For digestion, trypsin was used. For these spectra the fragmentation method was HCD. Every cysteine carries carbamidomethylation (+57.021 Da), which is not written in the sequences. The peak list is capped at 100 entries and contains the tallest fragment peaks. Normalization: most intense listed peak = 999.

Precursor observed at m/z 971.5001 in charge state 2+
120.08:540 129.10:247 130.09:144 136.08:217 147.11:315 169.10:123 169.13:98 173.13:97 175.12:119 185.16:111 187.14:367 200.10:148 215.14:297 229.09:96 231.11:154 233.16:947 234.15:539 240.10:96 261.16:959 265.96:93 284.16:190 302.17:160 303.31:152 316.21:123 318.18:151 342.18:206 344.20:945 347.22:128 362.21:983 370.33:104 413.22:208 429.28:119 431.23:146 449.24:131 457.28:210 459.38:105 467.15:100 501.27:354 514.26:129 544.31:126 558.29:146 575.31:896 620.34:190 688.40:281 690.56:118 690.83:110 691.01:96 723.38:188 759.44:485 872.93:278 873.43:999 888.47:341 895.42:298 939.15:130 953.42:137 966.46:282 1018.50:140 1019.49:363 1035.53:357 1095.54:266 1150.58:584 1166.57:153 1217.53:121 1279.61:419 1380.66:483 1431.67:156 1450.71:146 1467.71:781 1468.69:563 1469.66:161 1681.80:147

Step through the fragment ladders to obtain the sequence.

Precursor: m/z 971.5001; charge: 2+; neutral mass: 1940.986 Da.

Reading the y ions from the C-terminus, with water plus a proton (19.018) as the start:
y1 147.11: +128.09 = K
y2 234.15: +87.04 = S
y3 347.22: +113.07 = L/I
y5 575.31: +228.09 = a mass that would fit M + P, or N + N
y6 688.40: +113.09 = L/I
y7 759.44: +71.04 = A
y8 888.47: +129.03 = E
y9 1035.53: +147.06 = F
y10 1150.58: +115.05 = D
y11 1279.61: +129.03 = E
y12 1380.66: +101.05 = T
y13 1467.71: +87.05 = S
The whole peptide (MH+) lies 474.28 above the last y ion, matching a gap (residues unknown)

b ions in order from the N-terminus, measured from a proton (1.007):
b2 261.16: +260.15 = a mass that would fit F + L/I
b3 362.21: +101.05 = T

The complement of y 1467.71 lies 113.08 from b 362.21: L/I

The steps fix (260.15 Da)TLSTEDFEAL(228.09 Da)LSK, where a mass stands for residues that they leave open. Any L could be I.

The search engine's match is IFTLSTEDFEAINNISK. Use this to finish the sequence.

260.15 = IF (calculated 260.152)
228.09 = NN (calculated 228.086)
Total: 1940.973 Da calculated, 1940.986 Da from the precursor.

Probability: 99%
Fragment matches:
147.11	y1 +K
234.15	y2 +S
347.22	y3 +I
575.31	y5 +NN
688.40	y6 +I
759.44	y7 +A
888.47	y8 +E
1035.53	y9 +F
1150.58	y10 +D
1279.61	y11 +E
1380.66	y12 +T
690.83	y12(2+)
1467.71	y13 +S
1681.80	y15 +TL
261.16	b2 +IF
362.21	b3 +T
129.10	y1-H2O
130.09	y1-NH3
558.29	y5-NH3
1018.50	y9-NH3
344.20	b3-H2O
457.28	b4-H2O
544.31	b5-H2O
233.16	a2
187.14	TL-CO internal
215.14	TL internal
229.09	NN internal
284.16	TLS-H2O internal
302.17	TLS internal
342.18	INN internal
449.24	FTLS internal
120.08	Imm-F